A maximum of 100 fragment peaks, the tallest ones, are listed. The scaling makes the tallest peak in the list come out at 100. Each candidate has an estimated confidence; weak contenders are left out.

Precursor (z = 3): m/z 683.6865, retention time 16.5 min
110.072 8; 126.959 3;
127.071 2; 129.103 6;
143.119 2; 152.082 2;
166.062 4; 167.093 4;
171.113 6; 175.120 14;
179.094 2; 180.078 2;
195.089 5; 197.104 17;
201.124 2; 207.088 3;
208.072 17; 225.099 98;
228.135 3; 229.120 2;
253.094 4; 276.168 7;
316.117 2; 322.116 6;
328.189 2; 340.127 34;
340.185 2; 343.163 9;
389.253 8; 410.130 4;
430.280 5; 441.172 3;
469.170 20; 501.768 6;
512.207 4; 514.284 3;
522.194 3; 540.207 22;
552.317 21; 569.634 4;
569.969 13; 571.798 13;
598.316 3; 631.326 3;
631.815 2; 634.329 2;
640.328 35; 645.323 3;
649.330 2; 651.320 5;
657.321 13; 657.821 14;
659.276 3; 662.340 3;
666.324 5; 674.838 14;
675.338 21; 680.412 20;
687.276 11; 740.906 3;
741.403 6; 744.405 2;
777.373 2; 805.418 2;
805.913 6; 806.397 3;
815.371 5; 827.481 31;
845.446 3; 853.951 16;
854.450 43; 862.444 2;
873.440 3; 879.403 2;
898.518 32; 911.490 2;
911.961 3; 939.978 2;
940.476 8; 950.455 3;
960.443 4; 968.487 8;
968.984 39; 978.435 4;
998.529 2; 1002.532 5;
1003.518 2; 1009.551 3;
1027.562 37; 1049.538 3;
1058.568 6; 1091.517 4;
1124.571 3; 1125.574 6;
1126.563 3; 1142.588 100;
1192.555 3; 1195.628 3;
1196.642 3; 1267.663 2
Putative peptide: IGGDPELTAHGKEQADALAR
Match confidence: 90%
Other candidates: none
Modified residues: none | Molecular formula: C86H141N27O31 | Theoretical neutral mass: 2048.0287 Da | Precursor error: +4.4 ppm | Cleavages seen: 12 of 19 | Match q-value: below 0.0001 | Organism: Nitratidesulfovibrio vulgaris | Order not shown by the fragments: L7-A9, G11-K12, Q14-D16, A17-A19
Annotation:
| m/z | ion |
|---|---|
| 175.120 | y1+ |
| 430.280 | y4+ |
| 744.405 | y7+ |
| 873.440 | y8+ |
| 1058.568 | y10+ |
| 1195.628 | y11+ |
| 598.316 | y11++ |
| 740.906 | y14++ |
| 805.418 | y15++ |
| 853.951 | y16++ |
| 939.978 | y18++ |
| 968.487 | y19++ |
| 171.113 | b2+ |
| 228.135 | b3+ |
| 343.163 | b4+ |
| 845.446 | y16-NH3++ |
| 143.119 | a2+ |
| 110.072 | immonium H |
| 741.403 | y14++ M+1 |
| 1196.642 | y11+ M+1 |
Probably co-isolated: SHDEAFKYITR, 2+, precursor 683.84. Ions: b2+ 225.099, y2+ 276.168, b3+ 340.127, y3+ 389.253, b4+ 469.170, b5+ 540.207, y4+ 552.317, y5+ 680.412, b6+ 687.276, b7+ 815.371, y6+ 827.481, y7+ 898.518, b8+ 978.435, y8+ 1027.562, b9+ 1091.517, y9+ 1142.588

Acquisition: The study's record names Nitratidesulfovibrio vulgaris str. Hildenborough and Methanococcus maripaludis S2. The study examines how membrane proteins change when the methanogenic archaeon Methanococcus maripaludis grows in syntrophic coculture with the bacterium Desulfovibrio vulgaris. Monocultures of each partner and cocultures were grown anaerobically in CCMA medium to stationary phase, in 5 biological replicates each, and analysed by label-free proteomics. Conditions of this sample: material: whole cells; medium: CCMA medium, anaerobic, 37 °C; time: stationary phase. Protein cleavage by trypsin. Instrument and fragmentation method: Orbitrap Exploris 480, HCD.